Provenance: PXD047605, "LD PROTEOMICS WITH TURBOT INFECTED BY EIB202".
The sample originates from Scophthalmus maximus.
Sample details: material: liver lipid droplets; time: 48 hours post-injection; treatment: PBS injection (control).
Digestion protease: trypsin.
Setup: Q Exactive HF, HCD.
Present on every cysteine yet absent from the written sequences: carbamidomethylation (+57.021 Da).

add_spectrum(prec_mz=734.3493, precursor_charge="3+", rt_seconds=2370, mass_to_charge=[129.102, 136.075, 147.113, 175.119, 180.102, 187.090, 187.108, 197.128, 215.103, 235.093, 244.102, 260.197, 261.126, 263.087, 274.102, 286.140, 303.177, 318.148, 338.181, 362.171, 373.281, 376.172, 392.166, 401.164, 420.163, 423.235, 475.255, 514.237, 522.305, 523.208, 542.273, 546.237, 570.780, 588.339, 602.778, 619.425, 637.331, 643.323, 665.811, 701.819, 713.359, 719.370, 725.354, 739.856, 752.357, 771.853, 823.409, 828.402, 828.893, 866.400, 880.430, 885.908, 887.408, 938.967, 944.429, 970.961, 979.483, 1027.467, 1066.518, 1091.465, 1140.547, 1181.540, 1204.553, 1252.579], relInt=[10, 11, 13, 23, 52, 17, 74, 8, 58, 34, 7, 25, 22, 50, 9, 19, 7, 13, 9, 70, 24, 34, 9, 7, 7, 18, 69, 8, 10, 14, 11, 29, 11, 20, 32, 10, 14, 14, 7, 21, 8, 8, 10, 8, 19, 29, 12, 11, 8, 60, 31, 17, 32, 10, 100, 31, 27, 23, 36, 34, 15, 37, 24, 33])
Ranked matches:
1. IM[+15.9949]GLDLPDGGHLTHGFM[+15.9949]TEK	0.90
Modified residues: oxidation on M2 and oxidation on M17
Molecular formula: C95H149N25O31S2
Error: -1.5 ppm
Cleavages seen: 7 of 19
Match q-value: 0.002
Fragment matches:
147.113,y1
665.811,y12^2
771.853,y14^2
828.402,y15^2
885.908,y16^2
970.961,y18^2
261.126,b2
318.148,b3
129.102,y1-18
180.102,y3-18^2
739.856,y14-64^2
938.967,y18-64^2
197.128,b2-64
Likely interfering peptide: DVADSLNDDVTFR (2+), giving y1 175.119, b2 215.103, b3 286.140, b4 401.164, y3 423.235, y4 522.305, y5 637.331, y6 752.357, y7 866.400, y8 979.483, y9 1066.518, y10 1181.540, y11 1252.579